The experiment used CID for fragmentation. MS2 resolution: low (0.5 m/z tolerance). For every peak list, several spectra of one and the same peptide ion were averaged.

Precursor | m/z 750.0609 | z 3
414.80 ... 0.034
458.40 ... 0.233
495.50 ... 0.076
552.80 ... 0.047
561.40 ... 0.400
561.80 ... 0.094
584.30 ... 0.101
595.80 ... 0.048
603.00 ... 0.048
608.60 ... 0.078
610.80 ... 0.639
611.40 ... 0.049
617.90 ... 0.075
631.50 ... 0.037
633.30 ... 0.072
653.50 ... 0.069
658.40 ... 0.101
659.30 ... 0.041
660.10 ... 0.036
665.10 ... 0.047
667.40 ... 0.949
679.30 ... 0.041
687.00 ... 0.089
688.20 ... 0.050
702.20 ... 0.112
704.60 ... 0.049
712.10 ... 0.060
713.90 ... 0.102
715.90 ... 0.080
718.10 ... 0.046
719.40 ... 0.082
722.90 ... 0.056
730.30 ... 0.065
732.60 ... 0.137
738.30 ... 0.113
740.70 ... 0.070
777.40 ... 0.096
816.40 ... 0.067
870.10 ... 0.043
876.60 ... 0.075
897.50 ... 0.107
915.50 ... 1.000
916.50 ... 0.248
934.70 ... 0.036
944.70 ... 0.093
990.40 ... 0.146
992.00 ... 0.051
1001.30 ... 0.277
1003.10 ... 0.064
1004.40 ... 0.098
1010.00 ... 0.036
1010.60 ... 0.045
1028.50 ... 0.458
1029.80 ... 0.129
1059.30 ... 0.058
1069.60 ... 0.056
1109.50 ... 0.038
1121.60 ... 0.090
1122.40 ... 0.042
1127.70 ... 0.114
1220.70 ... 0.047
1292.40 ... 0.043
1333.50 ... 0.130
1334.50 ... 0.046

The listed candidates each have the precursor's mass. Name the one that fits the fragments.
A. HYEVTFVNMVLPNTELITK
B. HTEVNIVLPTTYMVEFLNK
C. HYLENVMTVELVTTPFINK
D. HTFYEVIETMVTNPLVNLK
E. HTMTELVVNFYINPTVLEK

A (HYEVTFVNMVLPNTELITK). Tally of matched b and y ions: 20 for A, 3 for B, 5 for C, 1 for D and 0 for E.

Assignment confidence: 99%
Assigned peaks: 458.40 is y8^2, 561.40 is b9^2, 610.80 is b10^2, 658.40 is b11-H2O^2, 667.40 is b11^2, 687.00 is y12^2, 704.60 is y6, 715.90 is b12^2, 777.40 is b6, 876.60 is b7, 897.50 is y8-H2O, 915.50 is y8, 916.50 is y8 iso1, 944.70 is b16^2, 990.40 is b8, 1001.30 is b17^2, 1010.60 is y9-H2O, 1028.50 is y9, 1121.60 is b9, 1122.40 is b9 iso1, 1127.70 is y10, 1220.70 is b10, 1333.50 is b11, 1334.50 is b11 iso1